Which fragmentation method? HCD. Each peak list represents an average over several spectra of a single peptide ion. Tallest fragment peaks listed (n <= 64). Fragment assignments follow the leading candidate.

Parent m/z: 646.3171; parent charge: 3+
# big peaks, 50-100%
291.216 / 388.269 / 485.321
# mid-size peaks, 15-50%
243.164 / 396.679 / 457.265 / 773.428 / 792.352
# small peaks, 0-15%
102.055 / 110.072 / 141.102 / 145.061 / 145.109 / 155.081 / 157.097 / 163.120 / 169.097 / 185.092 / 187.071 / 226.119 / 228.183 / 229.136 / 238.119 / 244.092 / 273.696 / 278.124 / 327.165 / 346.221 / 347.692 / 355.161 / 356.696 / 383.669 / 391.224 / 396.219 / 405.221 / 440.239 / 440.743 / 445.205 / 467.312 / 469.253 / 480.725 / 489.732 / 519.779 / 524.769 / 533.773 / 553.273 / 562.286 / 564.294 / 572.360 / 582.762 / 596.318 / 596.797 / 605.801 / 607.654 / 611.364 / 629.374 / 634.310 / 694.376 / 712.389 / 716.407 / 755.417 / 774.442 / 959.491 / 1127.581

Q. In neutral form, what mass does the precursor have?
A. From (m/z − 1.00728) × 3 we get 1935.929 Da.

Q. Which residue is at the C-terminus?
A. K, that is, lysine.

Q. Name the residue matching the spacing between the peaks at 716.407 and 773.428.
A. The gap amounts to 57.021; the matching residue is glycine (G) at residue mass 57.021.

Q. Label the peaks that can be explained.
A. 291.216 y1 +K(+144.10) | 388.269 y2 +P | 485.321 y3 +P | 243.164 y3^2+ | 629.374 y5 +GS | 716.407 y6 +S | 773.428 y7 +G | 959.491 y9 +GE | 1127.581 y11 +PA | 564.294 y11^2+ | 278.124 b3^2+ +(+144.10)-SRS(+79.97) | 355.161 b5^2+ +PG | 489.732 b8^2+ +TPA | 582.762 b10^2+ +GE | 467.312 y3-H2O | 611.364 y5-H2O | 755.417 y7-H2O | 457.265 b3-H3PO4 | 229.136 b3-H3PO4^2+ | 712.389 b6-H3PO4 | 792.352 b6-H2O | 356.696 b6-H3PO4^2+ | 396.679 b6-H2O^2+ | 405.221 b7-H3PO4^2+ | 445.205 b7-H2O^2+ | 440.743 b8-H3PO4^2+ | 480.725 b8-H2O^2+ | 469.253 b9-H3PO4^2+ | 533.773 b10-H3PO4^2+ | 562.286 b11-H3PO4^2+ | 605.801 b12-H3PO4^2+ | 634.310 b13-H3PO4^2+ | 141.102 PA-CO internal | 145.061 GS internal | 155.081 PG internal | 157.097 SP-CO internal | 169.097 PA internal | 185.092 SP internal | 187.071 GE internal | 226.119 PAG internal | 244.092 GEG internal | 327.165 GTPA internal | 102.055 Imm-E | 145.109 intact tag | 774.442 y7 isotope

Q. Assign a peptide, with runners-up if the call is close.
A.
* (+144.10)-SRS(+79.97)PGTPAGEGSGSPPK(+144.10) (highly likely)
* (+144.10)-S(+79.97)RSPGTPAGEGSGSPPK(+144.10) (less likely)
Too few site-determining ions to place the modification firmly.